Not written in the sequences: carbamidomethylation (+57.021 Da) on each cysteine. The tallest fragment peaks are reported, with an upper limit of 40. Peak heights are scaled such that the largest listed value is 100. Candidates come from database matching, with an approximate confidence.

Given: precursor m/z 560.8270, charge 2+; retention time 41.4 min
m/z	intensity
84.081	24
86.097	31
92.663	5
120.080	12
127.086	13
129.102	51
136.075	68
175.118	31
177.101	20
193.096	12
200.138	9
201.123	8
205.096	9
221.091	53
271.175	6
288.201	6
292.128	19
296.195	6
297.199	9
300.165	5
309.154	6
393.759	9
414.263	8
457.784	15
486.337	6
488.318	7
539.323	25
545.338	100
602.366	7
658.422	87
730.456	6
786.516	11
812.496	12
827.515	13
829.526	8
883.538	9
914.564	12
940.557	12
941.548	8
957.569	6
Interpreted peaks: 175.118 [y1+ +R]; 288.201 [y2+ +I]; 488.318 [y4+ +TV]; 545.338 [y5+ +G]; 658.422 [y6+ +L]; 829.526 [y7+ +K[+43.0058]]; 221.091 [b2+ +YG]; 292.128 [b3+ +A]; 271.175 [y2-NH3+]; 812.496 [y7-NH3+]; 883.538 [y8-NH3+]; 940.557 [y9-NH3+]; 193.096 [a2+]; 201.123 [internal-TV]; 300.165 [internal-GAK[+43.0058]]; 86.097 [L/I immonium]; 136.075 [Y immonium]
Candidate: YGAK[+43.0058]LGTVIR
How sure: strong
Other candidates: none
Modifications: carbamylation on K4 | Chemical formula: C50H85N15O14 | Calculated mass: 1119.6400 Da | Precursor mass error: -0.5 ppm | Share of listed intensity explained: 62% | Bond coverage: 7 of 9 | Order taken from the database: Y1-G2, T7-V8

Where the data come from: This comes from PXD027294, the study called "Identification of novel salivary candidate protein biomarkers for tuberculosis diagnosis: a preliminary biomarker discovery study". The sample was obtained from Homo sapiens. Digestion enzyme: trypsin. Run on Q Exactive, fragmented with HCD.